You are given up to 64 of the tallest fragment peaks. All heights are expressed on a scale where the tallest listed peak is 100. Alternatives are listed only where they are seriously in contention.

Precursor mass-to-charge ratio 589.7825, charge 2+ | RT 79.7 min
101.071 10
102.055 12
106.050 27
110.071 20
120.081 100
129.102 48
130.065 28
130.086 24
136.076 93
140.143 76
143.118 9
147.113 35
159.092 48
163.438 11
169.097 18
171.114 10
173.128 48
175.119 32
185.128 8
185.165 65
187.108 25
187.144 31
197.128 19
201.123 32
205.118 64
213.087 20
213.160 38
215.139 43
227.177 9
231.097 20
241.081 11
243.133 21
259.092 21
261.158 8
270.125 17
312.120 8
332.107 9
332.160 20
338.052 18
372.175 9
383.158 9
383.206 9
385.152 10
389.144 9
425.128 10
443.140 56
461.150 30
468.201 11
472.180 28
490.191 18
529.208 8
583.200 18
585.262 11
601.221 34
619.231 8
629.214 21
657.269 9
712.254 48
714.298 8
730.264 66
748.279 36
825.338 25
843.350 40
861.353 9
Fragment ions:
| m/z | ion |
|---|---|
| 102.055 | a(1) |
| 106.050 | y(1) |
| 159.092 | W immonium |
| 187.108 | y(2)-H2O |
| 205.118 | y(2) |
| 231.097 | a(2) |
| 241.081 | b(2)-H2O |
| 259.092 | b(2) |
| 332.107 | int(ESD) |
| 389.144 | int(SDW) |
| 443.140 | b(4)-H2O |
| 461.150 | b(4) |
| 490.191 | int(SDWT) |
| 629.214 | b(5)-H2O |
| 730.264 | b(6)-H2O |
| 748.279 | b(6) |
| 843.350 | b(7)-H2O |
| 861.353 | b(7) |
Best match: EESDWTILVS - 99%
Monoisotopic mass: 1177.5503 Da
Intensity explained: 31%
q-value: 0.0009
Precursor neutral mass: 1177.550 Da
Order not shown by the fragments: S3-D4, W5-T6

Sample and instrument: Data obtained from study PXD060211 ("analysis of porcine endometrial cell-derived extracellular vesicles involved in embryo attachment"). Sample source (organism): Sus scrofa domesticus. Sample details: strain: primary endometrial cells; material: extracellular vesicles from cell culture medium; medium: DMEM without fetal bovine serum. Digestion protease: trypsin. Recorded on Q Exactive.